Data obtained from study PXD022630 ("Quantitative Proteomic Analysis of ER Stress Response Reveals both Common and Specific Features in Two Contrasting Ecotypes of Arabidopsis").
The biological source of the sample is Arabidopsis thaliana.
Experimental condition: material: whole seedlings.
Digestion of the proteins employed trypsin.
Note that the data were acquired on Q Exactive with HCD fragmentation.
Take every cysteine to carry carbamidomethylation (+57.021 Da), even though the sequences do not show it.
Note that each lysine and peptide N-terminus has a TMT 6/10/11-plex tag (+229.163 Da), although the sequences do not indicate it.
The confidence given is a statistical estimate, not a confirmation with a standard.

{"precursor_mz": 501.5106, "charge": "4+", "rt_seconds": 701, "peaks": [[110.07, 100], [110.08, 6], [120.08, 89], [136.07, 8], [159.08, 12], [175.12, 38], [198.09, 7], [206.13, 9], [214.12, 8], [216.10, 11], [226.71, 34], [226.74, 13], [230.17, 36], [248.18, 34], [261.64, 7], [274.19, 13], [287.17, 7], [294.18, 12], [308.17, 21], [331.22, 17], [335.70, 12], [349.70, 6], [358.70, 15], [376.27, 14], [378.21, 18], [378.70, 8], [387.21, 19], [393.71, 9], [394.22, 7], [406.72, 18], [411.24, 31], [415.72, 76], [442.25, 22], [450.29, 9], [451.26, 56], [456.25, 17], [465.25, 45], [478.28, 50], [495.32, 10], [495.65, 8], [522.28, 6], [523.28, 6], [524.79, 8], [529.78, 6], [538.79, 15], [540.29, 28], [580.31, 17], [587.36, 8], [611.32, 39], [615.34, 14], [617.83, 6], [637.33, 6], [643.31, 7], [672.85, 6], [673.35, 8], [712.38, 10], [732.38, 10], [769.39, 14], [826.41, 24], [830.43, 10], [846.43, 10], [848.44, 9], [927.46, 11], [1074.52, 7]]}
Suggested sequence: TFHTGGVFTGGTAEHVR
Confidence: 99%
Runners-up: nothing close
Calculated mass: 2002.0224 Da; Matched intensity: 74%; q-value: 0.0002; Protein: DNA-directed RNA polymerase subunit beta'' (rpoC2, P56764); Residues: 339-355
Ions assigned:
* 175.12 = y1
* 274.19 = y2
* 411.24 = y3
* 206.13 = y3++
* 540.29 = y4
* 611.32 = y5
* 769.39 = y7
* 826.41 = y8
* 927.46 = y9
* 1074.52 = y10
* 331.22 = b1
* 478.28 = b2
* 615.34 = b3
* 308.17 = b3++
* 358.70 = b4++
* 387.21 = b5++
* 830.43 = b6
* 415.72 = b6++
* 465.25 = b7++
* 538.79 = b8++
* 617.83 = b10++
* 732.38 = b13++
* 394.22 = y3-NH3
* 522.28 = y4-H2O
* 261.64 = y4-H2O++
* 349.70 = b4-H2O++
* 378.21 = b5-H2O++
* 406.72 = b6-H2O++
* 456.25 = b7-H2O++
* 529.78 = b8-H2O++
* 580.31 = b9-H2O++
* 637.33 = b11-H2O++
* 450.29 = a2
* 159.08 = int(TG)
* 198.09 = int(TGG-H2O)
* 214.12 = int(GGV)
* 216.10 = int(TGG)
* 110.07 = H immonium
* 120.08 = F immonium
* 230.17 = whole tag
* 378.70 = b5-H2O++ isotope